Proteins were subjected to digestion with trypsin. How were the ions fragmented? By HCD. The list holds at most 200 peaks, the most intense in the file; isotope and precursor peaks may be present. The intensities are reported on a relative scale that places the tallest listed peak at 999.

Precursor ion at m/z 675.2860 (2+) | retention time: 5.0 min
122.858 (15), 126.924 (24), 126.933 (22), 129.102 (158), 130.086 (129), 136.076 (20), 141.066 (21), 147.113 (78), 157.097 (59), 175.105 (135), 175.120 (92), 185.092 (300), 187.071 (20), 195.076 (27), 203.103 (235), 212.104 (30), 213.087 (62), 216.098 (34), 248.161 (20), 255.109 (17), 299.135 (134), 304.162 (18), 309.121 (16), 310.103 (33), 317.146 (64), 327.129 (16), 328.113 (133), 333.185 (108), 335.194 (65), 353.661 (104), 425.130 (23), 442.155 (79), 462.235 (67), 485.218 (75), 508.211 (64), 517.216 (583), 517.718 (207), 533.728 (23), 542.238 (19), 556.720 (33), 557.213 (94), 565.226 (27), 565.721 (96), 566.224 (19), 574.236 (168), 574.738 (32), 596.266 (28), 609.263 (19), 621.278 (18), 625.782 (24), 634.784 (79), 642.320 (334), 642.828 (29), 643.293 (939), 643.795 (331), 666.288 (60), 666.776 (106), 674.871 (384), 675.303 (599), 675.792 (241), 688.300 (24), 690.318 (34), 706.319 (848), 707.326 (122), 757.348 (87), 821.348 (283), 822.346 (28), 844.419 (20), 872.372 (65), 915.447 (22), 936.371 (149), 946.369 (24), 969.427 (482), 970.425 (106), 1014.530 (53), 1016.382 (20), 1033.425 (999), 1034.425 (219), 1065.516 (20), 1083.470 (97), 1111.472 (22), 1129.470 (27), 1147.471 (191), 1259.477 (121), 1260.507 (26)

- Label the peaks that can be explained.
  1033.425 y9, 706.319 y6, 517.216 y9²⁺, 969.427 y9-CH4SO, 642.320 y6-CH4SO, 185.092 b2-H2O, 821.348 y7, 203.103 b2, 1034.425 y9 13C, 517.718 y9²⁺ 13C, 1147.471 y10, 574.236 y10²⁺, 936.371 y8, 175.105 a2, 299.135 b3-H2O, 328.113 int. PDD, 707.326 y6 13C, 333.185 y3, 666.776 prec-NH3²⁺, 970.425 y9-CH4SO 13C, 353.661 y6²⁺, 1083.470 y10-CH4SO, 565.721 y10-NH3²⁺, 175.120 y1, 757.348 y7-CH4SO, 442.155 int. NPDD, 485.218 y9-CH4SO²⁺, 462.235 y4, 872.372 y8-CH4SO, 508.211 y9-H2O²⁺, 317.146 b3, 213.087 int. PD, 666.288 prec-H2O²⁺, 216.098 int. TN, 574.738 y10²⁺ 13C, 212.104 int. NP, 822.346 y7 13C, 565.226 y10-H2O²⁺, 1129.470 y10-H2O, 688.300 y6-H2O, 1016.382 y9-NH3, 566.224 y10-NH3²⁺ 13C, 609.263 y5, 542.238 y10-CH4SO²⁺, 327.129 int. NPD

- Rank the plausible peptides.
  TTNPDDPM(+15.99)ESAR
Reliability: 99%

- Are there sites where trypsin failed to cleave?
  No, none.